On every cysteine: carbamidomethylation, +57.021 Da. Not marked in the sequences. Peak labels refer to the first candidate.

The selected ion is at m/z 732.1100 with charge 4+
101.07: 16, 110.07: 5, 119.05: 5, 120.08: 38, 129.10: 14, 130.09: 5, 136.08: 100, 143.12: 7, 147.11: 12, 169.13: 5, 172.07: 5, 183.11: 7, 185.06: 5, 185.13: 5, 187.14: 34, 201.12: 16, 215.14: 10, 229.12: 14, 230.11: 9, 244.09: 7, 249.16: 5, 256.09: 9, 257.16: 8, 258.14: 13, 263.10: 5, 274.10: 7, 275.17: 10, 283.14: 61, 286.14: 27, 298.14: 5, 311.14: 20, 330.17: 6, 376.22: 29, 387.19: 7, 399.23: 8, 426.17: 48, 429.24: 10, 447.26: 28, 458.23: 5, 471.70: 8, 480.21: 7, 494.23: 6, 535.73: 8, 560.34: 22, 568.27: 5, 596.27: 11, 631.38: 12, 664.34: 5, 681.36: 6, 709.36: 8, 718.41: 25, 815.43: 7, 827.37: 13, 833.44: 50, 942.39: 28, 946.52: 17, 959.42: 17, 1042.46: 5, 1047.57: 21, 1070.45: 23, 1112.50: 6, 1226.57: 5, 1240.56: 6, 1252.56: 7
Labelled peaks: imm. Y (136.08), a2 (283.14), y8 (833.44), b3 (426.17), imm. F (120.08), internal TI-CO (187.14), y3 (376.22), y4 (447.26), internal DLG (286.14), y7 (718.41), y5 (560.34), y10 (1047.57), b2 (311.14), y9 (946.52), internal VT (201.12), imm. Q (101.07), internal DL (229.12), y1-H2O (129.10), y2-NH3 (258.14), y1 (147.11), y6 (631.38), b5 (596.27), internal TI (215.14), y2 (275.17), y4-H2O (429.24), internal DSA-H2O (256.09), internal QT (230.11), b6 (709.36), y2-H2O (257.16), internal DLGL (399.23), internal DQ (244.09), y8-H2O (815.43), internal IDSA (387.19), internal DSA (274.10), internal VT-H2O (183.11), a6 (681.36), internal TID (330.17), y1-NH3 (130.09), internal AL (185.13), internal FD (263.10), a5 (568.27)
Peptide: YFDLGLPN(+0.98)RDQTDDQVTIDSALATQK
ID confidence: outside chance, 30%
Other contenders: YFDLGLPNRDQTDDQVTIDSALATQK picked at isotope +1 [outside chance, 30%]; YFDLGLPNRDQ(+0.98)TDDQVTIDSALATQK [outside chance, 20%]; YFDLGLPNRDQTDDQ(+0.98)VTIDSALATQK [outside chance, 20%]
Protein match: Isocitrate dehydrogenase [NADP], mitochondrial (IDH2, P48735)
Residues: 81-106

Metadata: Species sampled: Homo sapiens. The sample: strain: ZR-75-1; material: cultured breast cancer cells; health: breast carcinoma cell line; method: label-free LC-MS/MS, Q Exactive. Proteolysis: trypsin. The experiment used HCD for fragmentation.